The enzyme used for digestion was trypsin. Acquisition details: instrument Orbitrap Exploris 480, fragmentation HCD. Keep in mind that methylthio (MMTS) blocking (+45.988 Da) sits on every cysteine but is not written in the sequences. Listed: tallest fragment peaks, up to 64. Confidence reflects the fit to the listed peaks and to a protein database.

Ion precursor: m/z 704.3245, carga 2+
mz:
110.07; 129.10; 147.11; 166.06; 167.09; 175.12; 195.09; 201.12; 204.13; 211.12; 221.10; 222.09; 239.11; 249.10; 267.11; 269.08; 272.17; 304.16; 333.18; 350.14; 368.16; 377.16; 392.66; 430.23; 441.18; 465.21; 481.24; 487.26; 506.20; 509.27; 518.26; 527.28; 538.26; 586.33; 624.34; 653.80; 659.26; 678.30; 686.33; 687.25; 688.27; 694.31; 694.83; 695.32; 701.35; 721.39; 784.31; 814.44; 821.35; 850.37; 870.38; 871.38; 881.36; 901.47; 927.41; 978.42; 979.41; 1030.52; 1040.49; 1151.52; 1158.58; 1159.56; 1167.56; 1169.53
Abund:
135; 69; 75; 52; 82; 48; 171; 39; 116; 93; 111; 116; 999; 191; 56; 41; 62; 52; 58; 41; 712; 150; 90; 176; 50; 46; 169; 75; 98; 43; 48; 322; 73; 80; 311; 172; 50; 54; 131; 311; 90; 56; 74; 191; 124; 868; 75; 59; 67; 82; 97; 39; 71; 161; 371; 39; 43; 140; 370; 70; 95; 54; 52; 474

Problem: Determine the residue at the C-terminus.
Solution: Lysine, i.e. K.

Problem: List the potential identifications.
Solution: THEIGCPPPPEGK
Assignment confidence: secure

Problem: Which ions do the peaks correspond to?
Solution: 110.07 (imm. H), 129.10 (y1-H2O), 147.11 (y1), 204.13 (y2), 211.12 (a2), 221.10 (b2-H2O), 239.11 (b2), 249.10 (int. HE-H2O), 267.11 (int. HE), 304.16 (y6-NH3^2+), 333.18 (y3), 350.14 (b3-H2O), 368.16 (b3), 392.66 (b7^2+), 430.23 (y4), 441.18 (b8^2+), 481.24 (b4), 509.27 (y5-H2O), 518.26 (int. PPPPE), 527.28 (y5), 538.26 (b5), 624.34 (y6), 653.80 (y12^2+), 687.25 (b6), 695.32 (precursor-H2O^2+), 721.39 (y7), 784.31 (b7), 870.38 (y8), 881.36 (b8), 927.41 (y9), 978.42 (b9), 1040.49 (y10), 1151.52 (y11-H2O), 1169.53 (y11)

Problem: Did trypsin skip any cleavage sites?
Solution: Count: 0.

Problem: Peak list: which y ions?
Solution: y1, y2, y3, y4, y5, y6, y7, y8, y9, y10, y11 and y12.